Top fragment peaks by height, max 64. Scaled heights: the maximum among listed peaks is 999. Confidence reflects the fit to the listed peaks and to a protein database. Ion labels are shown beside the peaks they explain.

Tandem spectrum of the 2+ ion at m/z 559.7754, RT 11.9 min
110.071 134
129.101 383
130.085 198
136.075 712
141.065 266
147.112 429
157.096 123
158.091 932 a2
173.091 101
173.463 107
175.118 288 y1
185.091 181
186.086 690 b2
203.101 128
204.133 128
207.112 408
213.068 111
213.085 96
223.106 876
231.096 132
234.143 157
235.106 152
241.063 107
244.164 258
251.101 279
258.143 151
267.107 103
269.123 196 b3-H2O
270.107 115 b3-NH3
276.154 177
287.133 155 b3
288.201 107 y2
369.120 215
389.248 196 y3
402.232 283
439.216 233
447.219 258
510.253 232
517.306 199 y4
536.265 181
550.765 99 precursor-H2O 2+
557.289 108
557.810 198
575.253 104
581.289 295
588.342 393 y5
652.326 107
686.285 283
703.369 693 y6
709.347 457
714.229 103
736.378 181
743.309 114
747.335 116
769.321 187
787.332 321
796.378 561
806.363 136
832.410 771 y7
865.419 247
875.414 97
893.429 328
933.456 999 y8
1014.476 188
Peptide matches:
  NATEDAQTLR (prob. 99%)
Modifications: none
Calculated mass: 1117.5364 Da
Precursor mass error: -0.1 ppm
Measured neutral mass: 1117.536 Da

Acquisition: Sample conditions: organism: mouse gut microbiome with Escherichia coli spike-in; material: feces peptides spiked with E. coli peptides; treatment: 13C-labeled E. coli peptide spike-in; dose: 50 atom% 13C. The proteins were cleaved with trypsin. Precursors were fragmented using HCD; instrument: Orbitrap Fusion.